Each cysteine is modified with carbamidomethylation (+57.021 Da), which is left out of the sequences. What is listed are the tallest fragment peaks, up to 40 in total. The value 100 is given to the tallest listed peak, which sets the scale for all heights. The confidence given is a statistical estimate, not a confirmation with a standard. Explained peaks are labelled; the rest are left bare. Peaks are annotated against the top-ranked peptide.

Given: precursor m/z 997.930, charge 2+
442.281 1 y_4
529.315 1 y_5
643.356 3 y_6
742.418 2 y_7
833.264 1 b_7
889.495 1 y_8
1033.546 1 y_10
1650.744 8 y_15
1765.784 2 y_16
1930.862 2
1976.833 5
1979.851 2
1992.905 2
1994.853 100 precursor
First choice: NDDPDM[Oxidation]EEGSFVNSPAVR
Assignment confidence: 99%
Mods: oxidation on M6 | Calculated monoisotopic mass: 1993.8323 Da | Share of listed intensity explained: 92% | Bonds covered: 9 of 17 | Protein: Uncharacterized protein (AM587_10017134, W2H2S4) | Position in protein: 427-444 | Precursor neutral mass: 1993.845 Da

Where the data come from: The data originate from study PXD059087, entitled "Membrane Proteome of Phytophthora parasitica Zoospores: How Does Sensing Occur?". The biological material was derived from Phytophthora nicotianae. Experimental condition: material: zoospore flagella membrane fraction; time: zoospore stage; medium: V8 liquid medium, then 2% water agar for 7 days, zoospores released in water; extract: membrane-enriched (Mem-PER), SDS-PAGE gel band in-gel tryptic digest. Digestion: trypsin. Instrument used: timsTOF Pro.